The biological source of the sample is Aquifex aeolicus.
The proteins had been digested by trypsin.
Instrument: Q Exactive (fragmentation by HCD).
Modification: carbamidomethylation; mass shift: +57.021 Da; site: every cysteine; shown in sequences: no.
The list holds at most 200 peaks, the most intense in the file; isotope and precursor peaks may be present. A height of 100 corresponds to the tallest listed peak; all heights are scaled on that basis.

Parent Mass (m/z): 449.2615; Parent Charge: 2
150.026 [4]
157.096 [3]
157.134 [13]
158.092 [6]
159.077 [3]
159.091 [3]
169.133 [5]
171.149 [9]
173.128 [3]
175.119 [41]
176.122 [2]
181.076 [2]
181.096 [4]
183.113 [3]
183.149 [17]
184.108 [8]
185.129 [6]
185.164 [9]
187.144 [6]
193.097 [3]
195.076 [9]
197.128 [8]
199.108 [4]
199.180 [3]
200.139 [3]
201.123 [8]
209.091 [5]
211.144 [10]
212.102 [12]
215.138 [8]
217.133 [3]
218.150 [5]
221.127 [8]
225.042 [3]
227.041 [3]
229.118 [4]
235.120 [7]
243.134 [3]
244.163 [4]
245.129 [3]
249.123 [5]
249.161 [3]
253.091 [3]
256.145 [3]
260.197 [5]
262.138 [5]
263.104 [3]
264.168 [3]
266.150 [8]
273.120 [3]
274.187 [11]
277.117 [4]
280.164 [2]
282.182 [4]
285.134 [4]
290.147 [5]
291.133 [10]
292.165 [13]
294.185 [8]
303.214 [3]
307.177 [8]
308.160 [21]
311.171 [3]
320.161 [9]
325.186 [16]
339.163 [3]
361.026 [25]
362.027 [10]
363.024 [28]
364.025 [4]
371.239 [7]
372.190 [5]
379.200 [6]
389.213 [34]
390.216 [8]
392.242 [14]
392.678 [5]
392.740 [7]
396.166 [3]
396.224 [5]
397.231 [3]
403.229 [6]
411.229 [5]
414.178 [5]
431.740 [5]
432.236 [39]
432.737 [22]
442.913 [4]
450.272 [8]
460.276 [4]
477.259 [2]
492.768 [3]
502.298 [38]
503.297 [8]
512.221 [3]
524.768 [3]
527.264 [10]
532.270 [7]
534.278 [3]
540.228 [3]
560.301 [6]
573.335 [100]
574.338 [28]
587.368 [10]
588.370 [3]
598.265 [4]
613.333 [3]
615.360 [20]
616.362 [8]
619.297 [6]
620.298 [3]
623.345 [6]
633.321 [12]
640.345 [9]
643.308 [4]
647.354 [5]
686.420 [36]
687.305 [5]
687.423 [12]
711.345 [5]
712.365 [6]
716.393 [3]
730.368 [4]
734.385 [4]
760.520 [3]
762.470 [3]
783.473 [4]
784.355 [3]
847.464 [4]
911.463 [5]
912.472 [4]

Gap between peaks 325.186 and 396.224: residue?
The match is alanine (A): gap 71.038, residue mass 71.037.

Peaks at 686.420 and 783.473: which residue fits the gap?
Taking the difference yields 97.053, in agreement with proline (P), residue mass 97.053.

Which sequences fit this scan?
NPLAIVDR
Confidence in the match: 99%

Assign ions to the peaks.
internal LA-CO (157.134) | y1-NH3 (158.092) | y1 (175.119) | y1 M+1 (176.122) | internal PL-CO (183.149) | a2 (184.108) | internal LA (185.129) | b2-NH3 (195.076) | internal PL (211.144) | b2 (212.102) | y2-NH3 (273.120) | internal PLA (282.182) | y2 (290.147) | b3-H2O (307.177) | b3-NH3 (308.160) | b3 (325.186) | y3-NH3 (372.190) | b4-NH3 (379.200) | y3 (389.213) | y3 M+1 (390.216) | y7²⁺ (392.242) | y7²⁺ M+1 (392.740) | b4 (396.224) | y4 (502.298) | y4 M+1 (503.297) | y5 (573.335) | y5 M+1 (574.338) | y6 (686.420) | y6 M+1 (687.423) | y7 (783.473)

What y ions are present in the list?
y1, y2, y3, y4, y5, y6 and y7.

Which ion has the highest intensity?
Identity of m/z 573.335: y5 - the last 5 residues (AIVDR), charge 1+.